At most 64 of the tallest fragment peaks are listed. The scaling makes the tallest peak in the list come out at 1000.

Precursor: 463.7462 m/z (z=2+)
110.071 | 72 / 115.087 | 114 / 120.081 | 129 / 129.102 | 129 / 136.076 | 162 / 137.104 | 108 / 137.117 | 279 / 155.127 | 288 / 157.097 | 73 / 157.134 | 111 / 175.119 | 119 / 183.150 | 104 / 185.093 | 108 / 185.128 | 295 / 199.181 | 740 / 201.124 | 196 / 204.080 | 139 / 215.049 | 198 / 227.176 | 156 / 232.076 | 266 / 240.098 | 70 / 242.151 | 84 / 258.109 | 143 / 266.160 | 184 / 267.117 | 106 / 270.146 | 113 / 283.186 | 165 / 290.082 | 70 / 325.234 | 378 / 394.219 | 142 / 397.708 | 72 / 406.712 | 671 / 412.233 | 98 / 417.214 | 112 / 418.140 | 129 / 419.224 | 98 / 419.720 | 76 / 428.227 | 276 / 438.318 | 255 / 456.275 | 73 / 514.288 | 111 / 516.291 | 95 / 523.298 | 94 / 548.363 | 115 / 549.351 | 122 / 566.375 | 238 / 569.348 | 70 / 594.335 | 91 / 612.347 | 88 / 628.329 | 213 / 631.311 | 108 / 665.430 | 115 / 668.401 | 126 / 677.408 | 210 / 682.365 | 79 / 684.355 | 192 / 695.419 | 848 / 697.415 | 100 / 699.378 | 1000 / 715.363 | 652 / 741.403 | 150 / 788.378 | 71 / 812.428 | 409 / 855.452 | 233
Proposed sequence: AC[Carbamidomethyl]EQIGLK[Label:13C(6)15N(2)] (high, 99%)
Monoisotopic mass: 925.4783 Da
Taxon: Homo sapiens
Observed mass: 925.478 Da
Stretches of unproven order: G6-L7
Assigned peaks: y1-H2O = 137.117; y1 = 155.127; a2 = 204.080; b2 = 232.076; y3 = 325.234; int C[Carbamidomethyl]EQ = 418.140; y7-H2O^2 = 419.224; y7-NH3^2 = 419.720; y7^2 = 428.227; y4 = 438.318; y5-NH3 = 549.351; y5 = 566.375; y6-H2O = 677.408; y6 = 695.419; y7 = 855.452

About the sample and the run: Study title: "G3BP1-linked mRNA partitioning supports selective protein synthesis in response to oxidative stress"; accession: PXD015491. The analysed material came from Homo sapiens. Recorded for this sample: strain: PC-3; material: cells; extract: streptavidin pull-down of APEX-biotinylated proteins; silac mix: light empty-vector APEX control and heavy APEX-G3BP1. Digest: trypsin. How were the spectra acquired? On Orbitrap Fusion Lumos, using HCD.